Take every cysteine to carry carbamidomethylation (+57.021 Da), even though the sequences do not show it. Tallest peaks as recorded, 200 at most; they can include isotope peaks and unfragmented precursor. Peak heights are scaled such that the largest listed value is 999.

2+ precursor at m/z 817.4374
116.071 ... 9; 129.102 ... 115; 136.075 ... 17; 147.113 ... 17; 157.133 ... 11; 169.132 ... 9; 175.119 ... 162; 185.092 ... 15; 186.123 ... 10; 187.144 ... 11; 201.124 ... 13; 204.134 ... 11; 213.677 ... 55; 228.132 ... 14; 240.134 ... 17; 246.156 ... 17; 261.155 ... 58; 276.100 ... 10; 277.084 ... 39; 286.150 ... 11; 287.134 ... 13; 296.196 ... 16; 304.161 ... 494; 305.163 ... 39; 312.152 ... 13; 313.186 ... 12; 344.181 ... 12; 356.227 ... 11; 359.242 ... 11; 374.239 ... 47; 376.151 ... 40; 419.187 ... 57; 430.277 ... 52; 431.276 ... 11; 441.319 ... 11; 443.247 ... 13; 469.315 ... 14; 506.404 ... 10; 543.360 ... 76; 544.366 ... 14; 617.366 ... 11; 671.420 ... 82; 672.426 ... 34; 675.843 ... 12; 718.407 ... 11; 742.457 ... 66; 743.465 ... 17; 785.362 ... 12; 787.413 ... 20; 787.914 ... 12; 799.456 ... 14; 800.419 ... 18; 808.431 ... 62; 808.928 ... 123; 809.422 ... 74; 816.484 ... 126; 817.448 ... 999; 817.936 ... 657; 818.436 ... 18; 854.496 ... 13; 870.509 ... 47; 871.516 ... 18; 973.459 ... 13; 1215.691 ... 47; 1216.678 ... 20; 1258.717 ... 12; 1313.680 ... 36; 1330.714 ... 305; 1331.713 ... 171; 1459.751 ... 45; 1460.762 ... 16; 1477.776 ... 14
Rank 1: KGVAINFITRDDER
Certainty: very likely, 90%
Modifications: none; Chemical formula: C70H116N22O23; Error: +1.1 ppm; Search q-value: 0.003; Protein match: RNA helicase (DPMN_140832, A0A9D4G8B3); Location: 372-385; Organism: Dreissena polymorpha; Measured neutral mass: 1632.860 Da; Order not fixed by the main ion series: K1-G2, V3-A4, N6-D11
Annotated peaks: 175.119 is y1; 186.123 is b2; 228.132 is int. IN; 286.150 is y2-H2O; 287.134 is y2-NH3; 304.161 is y2; 305.163 is y2 M+1; 356.227 is b4; 419.187 is y3; 441.319 is a5; 469.315 is b5; 808.431 is parent-H2O²⁺; 808.928 is parent-NH3²⁺; 1215.691 is b11; 1313.680 is b12-NH3; 1330.714 is b12; 1331.713 is b12 M+1; 1459.751 is b13; 1460.762 is b13 M+1

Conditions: Organism: Dreissena polymorpha. Proteins were proteolysed with trypsin. Mass spectrometer: Q Exactive.